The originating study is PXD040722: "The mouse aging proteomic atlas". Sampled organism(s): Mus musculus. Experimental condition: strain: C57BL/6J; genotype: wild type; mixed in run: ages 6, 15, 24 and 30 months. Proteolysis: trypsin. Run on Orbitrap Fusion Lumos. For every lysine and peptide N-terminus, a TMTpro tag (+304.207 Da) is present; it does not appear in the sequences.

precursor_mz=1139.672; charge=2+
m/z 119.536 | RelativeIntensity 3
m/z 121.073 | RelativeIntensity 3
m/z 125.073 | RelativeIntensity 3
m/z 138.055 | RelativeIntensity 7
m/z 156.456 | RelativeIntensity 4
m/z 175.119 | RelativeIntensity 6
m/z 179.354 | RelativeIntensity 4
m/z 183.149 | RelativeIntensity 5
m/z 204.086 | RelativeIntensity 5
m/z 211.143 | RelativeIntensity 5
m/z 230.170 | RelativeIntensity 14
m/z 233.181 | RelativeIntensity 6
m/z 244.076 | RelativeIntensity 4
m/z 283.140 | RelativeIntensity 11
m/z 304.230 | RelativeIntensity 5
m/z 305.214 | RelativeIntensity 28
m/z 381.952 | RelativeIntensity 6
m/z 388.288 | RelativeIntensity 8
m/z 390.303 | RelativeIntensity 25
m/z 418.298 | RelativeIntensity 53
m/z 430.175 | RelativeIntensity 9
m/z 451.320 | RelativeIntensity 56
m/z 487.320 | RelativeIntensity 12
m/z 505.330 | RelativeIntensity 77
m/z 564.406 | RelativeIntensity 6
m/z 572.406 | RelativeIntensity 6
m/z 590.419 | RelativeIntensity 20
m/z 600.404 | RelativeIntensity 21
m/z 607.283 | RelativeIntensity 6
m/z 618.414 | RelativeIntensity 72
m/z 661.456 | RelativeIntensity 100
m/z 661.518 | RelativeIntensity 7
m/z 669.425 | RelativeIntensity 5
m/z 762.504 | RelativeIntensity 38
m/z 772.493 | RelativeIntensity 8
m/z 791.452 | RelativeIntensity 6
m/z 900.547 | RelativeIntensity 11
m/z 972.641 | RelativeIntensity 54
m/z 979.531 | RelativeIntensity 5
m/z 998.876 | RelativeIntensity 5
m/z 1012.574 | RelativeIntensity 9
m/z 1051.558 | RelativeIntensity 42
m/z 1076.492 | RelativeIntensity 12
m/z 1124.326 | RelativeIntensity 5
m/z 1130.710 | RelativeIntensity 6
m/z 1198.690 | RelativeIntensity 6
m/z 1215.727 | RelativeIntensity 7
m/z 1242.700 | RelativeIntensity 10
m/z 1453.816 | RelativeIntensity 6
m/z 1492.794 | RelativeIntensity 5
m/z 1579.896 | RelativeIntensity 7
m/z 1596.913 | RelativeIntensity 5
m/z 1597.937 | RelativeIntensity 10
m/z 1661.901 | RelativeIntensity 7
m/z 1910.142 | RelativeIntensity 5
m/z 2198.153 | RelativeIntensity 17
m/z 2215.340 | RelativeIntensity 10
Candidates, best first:
#1 ISLPGQM[Oxidation]TGTPITPLK - very high
Chemical formula: C90[13C]14H178N20[15N]4O29S; Theoretical neutral mass: 2277.3263 Da; Share of listed intensity explained: 70%; Backbone bonds with an ion: 11 of 15; Residues whose order the peaks leave open: P4-G5, M7-T8, G9-T10, P11-I12
Fragment assignments:
451.320 y1
564.406 y2
661.456 y3
762.504 y4
972.641 y6
1130.710 y8
418.298 b1
505.330 b2
618.414 b3
772.493 b5
900.547 b6
487.320 b2-H2O
600.404 b3-H2O
1242.700 b10-CH4SO
390.303 a1
590.419 a3
183.149 internal LP-CO
211.143 internal LP
283.140 internal PGQ
430.175 internal PGQM[Oxidation]
305.214 intact tag